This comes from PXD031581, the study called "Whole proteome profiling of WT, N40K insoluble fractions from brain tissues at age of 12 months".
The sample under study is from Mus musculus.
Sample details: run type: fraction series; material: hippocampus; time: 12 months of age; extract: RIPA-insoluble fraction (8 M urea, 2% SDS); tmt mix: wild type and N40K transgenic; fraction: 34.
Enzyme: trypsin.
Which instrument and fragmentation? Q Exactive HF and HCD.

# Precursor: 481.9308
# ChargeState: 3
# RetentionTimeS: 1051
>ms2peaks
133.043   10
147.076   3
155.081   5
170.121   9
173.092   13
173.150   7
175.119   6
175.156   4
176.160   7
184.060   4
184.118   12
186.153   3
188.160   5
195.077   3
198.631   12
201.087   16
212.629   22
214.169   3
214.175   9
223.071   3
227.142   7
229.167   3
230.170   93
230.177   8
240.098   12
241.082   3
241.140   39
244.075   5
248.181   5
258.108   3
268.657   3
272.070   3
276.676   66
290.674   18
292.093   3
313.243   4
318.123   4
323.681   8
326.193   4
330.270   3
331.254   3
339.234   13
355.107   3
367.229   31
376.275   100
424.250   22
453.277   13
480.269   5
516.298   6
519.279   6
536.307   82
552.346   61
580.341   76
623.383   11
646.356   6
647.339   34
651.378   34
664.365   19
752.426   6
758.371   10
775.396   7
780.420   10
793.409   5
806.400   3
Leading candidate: [TMT6plex]-HGGVAEQC[Carbamidomethyl]K[TMT6plex] - 99%
Formula: C55[13C]8H104N16[15N]2O18S
Monoisotopic mass: 1442.7706 Da
Precursor mass error: -0.0 ppm
Intensity explained: 77%
Source protein: Dedicator of cytokinesis protein 10 (Dock10, Q8BZN6)
Taxon: Mus musculus
Order not shown by the fragments: none
Fragment assignments: 133.043: C(cam) immonium; 173.092: int. AE-CO; 184.118: b1++; 201.087: int. AE; 212.629: b2++; 230.170: intact tag; 240.098: int. EQ-H2O; 241.140: b3++; 258.108: int. EQ; 268.657: y2++; 290.674: b4++; 326.193: b5++; 339.234: a1+; 367.229: b1+; 376.275: y1+; 424.250: b2+; 453.277: a3+; 519.279: y2-NH3+; 536.307: y2+; 552.346: a4+; 580.341: b4+; 623.383: a5+; 646.356: y3-H2O+; 647.339: y3-NH3+; 651.378: b5+; 664.365: y3+; 752.426: a6+; 775.396: y4-H2O+; 780.420: b6+; 793.409: y4+